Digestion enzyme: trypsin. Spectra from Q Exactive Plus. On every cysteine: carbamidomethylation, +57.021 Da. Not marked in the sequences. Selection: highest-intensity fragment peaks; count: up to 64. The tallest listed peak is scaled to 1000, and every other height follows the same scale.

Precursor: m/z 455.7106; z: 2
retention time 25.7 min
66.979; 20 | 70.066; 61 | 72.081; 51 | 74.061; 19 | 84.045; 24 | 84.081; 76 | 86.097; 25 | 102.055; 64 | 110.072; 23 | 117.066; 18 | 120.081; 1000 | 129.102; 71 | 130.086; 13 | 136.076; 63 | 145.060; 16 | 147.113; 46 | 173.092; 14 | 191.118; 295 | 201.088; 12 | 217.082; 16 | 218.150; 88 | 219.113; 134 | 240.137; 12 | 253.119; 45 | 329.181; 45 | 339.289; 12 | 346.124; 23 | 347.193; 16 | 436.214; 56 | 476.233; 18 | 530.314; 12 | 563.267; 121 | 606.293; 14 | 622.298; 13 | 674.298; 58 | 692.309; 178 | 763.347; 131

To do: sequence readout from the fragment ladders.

Precursor m/z = 455.7106, charge = 2+, neutral mass = 909.407 Da.

y fragments, read from the C-terminus, starting with one water and one proton (19.018):
y1 147.113: +128.095 = K
y2 218.150: +71.037 = A
y3 347.193: +129.043 = E
y4 476.233: +129.040 = E
y5 563.267: +87.034 = S
y6 692.309: +129.042 = E
y7 763.347: +71.038 = A
Last y ion to MH+: 147.07 = F

FAESEEAK matches; calculated mass 909.408 Da.

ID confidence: 0.99
Ions assigned: immonium E-H2O (84.045), immonium K-NH3 (84.081), immonium E (102.055), immonium F (120.081), y1-H2O (129.102), y1-NH3 (130.086), y1 (147.113), int(AE-CO) (173.092), a2 (191.118), int(AE) (201.088), int(ES) (217.082), y2 (218.150), b2 (219.113), y3-H2O (329.181), int(ESE) (346.124), y3 (347.193), y4 (476.233), y5 (563.267), y6-H2O (674.298), y6 (692.309), y7 (763.347)